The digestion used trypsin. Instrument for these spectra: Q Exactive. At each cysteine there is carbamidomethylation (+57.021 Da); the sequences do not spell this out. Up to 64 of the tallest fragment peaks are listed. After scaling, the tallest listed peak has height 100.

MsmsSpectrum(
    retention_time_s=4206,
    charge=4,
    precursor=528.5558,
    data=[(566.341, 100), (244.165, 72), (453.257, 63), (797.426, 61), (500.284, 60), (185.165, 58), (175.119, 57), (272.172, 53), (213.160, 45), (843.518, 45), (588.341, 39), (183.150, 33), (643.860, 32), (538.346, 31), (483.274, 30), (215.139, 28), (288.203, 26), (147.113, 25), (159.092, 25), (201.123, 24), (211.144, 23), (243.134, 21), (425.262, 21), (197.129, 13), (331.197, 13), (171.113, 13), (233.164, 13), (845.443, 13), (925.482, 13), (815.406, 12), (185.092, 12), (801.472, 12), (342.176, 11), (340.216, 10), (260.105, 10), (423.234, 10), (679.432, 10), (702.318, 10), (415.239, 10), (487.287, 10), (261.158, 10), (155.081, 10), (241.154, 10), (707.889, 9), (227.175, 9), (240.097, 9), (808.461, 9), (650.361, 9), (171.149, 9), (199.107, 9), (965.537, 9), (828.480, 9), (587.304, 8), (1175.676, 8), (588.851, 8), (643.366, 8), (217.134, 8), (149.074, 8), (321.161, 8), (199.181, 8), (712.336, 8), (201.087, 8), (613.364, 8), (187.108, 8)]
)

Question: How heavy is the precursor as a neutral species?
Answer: 2110.194 Da; that is (m/z − 1.00728) times 4.

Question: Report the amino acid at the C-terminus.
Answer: The residue is lysine (K).

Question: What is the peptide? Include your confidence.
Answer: RPAGALLEQPLHEVLGVSPK
Estimated probability: 99%

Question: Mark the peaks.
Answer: 147.113 [y1]; 244.165 [y2]; 331.197 [y3]; 340.216 [b7++]; 425.262 [a5]; 453.257 [b5]; 483.274 [y9++]; 487.287 [y5]; 538.346 [a6]; 566.341 [b6]; 588.341 [y11++]; 643.366 [y12-H2O++]; 643.860 [y12-NH3++]; 707.889 [y13-H2O++]; 808.461 [b8]; 828.480 [y8]; 965.537 [y9]; 1175.676 [y11]

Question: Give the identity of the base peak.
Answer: The peak at m/z 566.341 is assigned to b6, which represents the first 6 residues (RPAGAL), charge 1+.